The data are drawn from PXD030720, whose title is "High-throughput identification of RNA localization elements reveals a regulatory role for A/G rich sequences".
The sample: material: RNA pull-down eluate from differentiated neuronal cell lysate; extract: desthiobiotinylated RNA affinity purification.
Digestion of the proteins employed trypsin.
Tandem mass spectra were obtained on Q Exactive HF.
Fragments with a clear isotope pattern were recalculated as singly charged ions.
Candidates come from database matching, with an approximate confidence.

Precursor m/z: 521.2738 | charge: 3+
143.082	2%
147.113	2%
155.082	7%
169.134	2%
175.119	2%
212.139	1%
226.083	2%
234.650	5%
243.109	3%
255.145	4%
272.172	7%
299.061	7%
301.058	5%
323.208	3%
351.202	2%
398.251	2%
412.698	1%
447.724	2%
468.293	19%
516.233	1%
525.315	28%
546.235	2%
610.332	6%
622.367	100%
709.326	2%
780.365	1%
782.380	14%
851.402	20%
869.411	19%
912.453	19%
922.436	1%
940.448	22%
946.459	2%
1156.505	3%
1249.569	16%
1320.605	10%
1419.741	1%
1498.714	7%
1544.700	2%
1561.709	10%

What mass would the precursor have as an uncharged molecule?
1560.800 Da, obtained as 3 × (m/z − 1.00728).

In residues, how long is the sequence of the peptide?
Residues: 16.

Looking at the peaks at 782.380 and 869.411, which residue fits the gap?
The residue matching the gap of 87.031 is serine (S), residue mass 87.032.

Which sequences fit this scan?
AAVRPDGDSAPGPVPR (0.99)

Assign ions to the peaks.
{"143.08": "b2", "155.08": "internal PG", "175.12": "y1", "234.65": "y4++", "255.15": "y2-NH3", "272.17": "y2", "351.20": "internal PGPV", "398.25": "b4", "468.29": "y4", "525.32": "y5", "610.33": "b6", "622.37": "y6", "782.38": "b8", "851.40": "b9-H2O", "869.41": "b9", "912.45": "a10", "922.44": "b10-H2O", "940.45": "b10", "1419.74": "y14"}

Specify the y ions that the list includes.
y1, y2, y4, y5, y6 and y14.